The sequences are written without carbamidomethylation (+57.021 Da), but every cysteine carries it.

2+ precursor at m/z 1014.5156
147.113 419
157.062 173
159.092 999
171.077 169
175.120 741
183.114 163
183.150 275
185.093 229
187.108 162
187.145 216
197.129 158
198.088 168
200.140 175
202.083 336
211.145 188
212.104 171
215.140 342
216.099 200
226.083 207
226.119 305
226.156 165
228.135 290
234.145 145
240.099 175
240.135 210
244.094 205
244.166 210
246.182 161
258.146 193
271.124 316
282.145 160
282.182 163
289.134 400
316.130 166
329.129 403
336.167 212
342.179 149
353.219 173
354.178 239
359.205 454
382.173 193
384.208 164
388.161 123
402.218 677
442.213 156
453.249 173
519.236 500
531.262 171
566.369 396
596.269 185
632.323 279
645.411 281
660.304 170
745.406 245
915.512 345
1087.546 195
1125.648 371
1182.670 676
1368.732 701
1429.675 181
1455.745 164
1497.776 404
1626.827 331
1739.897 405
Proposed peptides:
- CKLEEGEGPIGLIICPSR (99%)
PTMs: only the fixed ones | Elemental formula: C86H146N24O28S2 | Precursor error: -0.7 ppm | Backbone bonds with an ion: 12 of 17 | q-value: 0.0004 | From protein: RNA helicase (PF3D7_0527900, A0A5K1K8X8) | Taxon: Plasmodium falciparum | Stretches of unproven order: C1-K2, G6-E7, P9-I10, G11-L12, P16-S17
Ions assigned:
147.113 419 unknown
157.062 173 unknown
159.092 999 unknown
171.077 169 unknown
175.120 741 y1
183.114 163 unknown
183.150 275 internal-PI-28
185.093 229 internal-PS
187.108 162 unknown
187.145 216 unknown
197.129 158 unknown
198.088 168 unknown
200.140 175 unknown
202.083 336 unknown
211.145 188 internal-PI
212.104 171 unknown
215.140 342 unknown
216.099 200 unknown
226.083 207 internal-GEG-18
226.119 305 unknown
226.156 165 unknown
228.135 290 unknown
234.145 145 unknown
240.099 175 unknown
240.135 210 unknown
244.094 205 internal-GEG
244.166 210 unknown
246.182 161 unknown
258.146 193 unknown
271.124 316 b2-18
282.145 160 unknown
282.182 163 unknown
289.134 400 b2
316.130 166 unknown
329.129 403 unknown
336.167 212 unknown
342.179 149 y3-17
353.219 173 unknown
354.178 239 unknown
359.205 454 y3
382.173 193 unknown
384.208 164 b3-18
388.161 123 unknown
402.218 677 b3
442.213 156 unknown
453.249 173 unknown
519.236 500 y4
531.262 171 b4
566.369 396 unknown
596.269 185 unknown
632.323 279 y5
645.411 281 unknown
660.304 170 b5
745.406 245 y6
915.512 345 y8
1087.546 195 unknown
1125.648 371 y10
1182.670 676 y11
1368.732 701 y13
1429.675 181 unknown
1455.745 164 unknown
1497.776 404 y14
1626.827 331 y15
1739.897 405 y16

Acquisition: The sample comes from Plasmodium falciparum 3D7. The sample: strain: 3D7; genotype: PfMed31 HA-tagged; treatment: bait: PfMed31-HA. Protease used: trypsin. Spectra were acquired on Q Exactive.